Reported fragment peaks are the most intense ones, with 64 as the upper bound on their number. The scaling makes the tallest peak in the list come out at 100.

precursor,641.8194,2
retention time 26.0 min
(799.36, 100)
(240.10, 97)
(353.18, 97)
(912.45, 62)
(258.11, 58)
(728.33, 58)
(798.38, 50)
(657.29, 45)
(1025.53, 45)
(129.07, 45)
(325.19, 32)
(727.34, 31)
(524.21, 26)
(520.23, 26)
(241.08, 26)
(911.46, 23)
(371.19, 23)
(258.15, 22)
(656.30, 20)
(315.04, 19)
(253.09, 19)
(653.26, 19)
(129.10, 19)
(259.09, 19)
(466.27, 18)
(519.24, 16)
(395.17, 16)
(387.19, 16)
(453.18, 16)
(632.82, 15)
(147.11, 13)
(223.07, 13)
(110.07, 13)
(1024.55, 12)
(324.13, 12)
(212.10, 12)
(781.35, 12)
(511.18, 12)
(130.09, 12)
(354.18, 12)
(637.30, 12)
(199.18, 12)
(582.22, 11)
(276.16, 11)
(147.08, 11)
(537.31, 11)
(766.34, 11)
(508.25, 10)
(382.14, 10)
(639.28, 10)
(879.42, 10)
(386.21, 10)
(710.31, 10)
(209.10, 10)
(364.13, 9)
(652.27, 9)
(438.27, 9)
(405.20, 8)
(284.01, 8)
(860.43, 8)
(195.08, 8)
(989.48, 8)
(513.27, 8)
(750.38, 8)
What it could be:
1) EQLLAAHDEQ(deam)K	0.99
Precursor error: +3.2 ppm
Explained intensity: 68%
Neutral mass: 1281.624 Da
Fragment assignments: immonium H at 110.07, y1-H2O at 129.10, y1-NH3 at 130.09, y1 at 147.11, internal AH at 209.10, b2-H2O at 240.10, b2-NH3 at 241.08, internal HD at 253.09, b2 at 258.11, y2-H2O at 258.15, internal EQ(deam) at 259.09, y2 at 276.16, internal AHD at 324.13, b3-H2O at 353.18, internal HDE-H2O at 364.13, b3 at 371.19, internal HDE at 382.14, y3-H2O at 387.19, internal AAHD at 395.17, y3 at 405.20, internal AHDE at 453.18, b4-H2O at 466.27, internal HDEQ(deam) at 511.18, y9^2 at 513.27, y4 at 520.23, b5-H2O at 537.31, prec-H2O^2 at 632.82, y5-H2O at 639.28, y5 at 657.29, y6-H2O at 710.31, y6 at 728.33, y7-H2O at 781.35, y7 at 799.36, b8-H2O at 860.43, y8 at 912.45, b9-H2O at 989.48, y9 at 1025.53

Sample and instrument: The sample material stems from Homo sapiens. Proteolysis was carried out with trypsin. Fragmentation | HCD.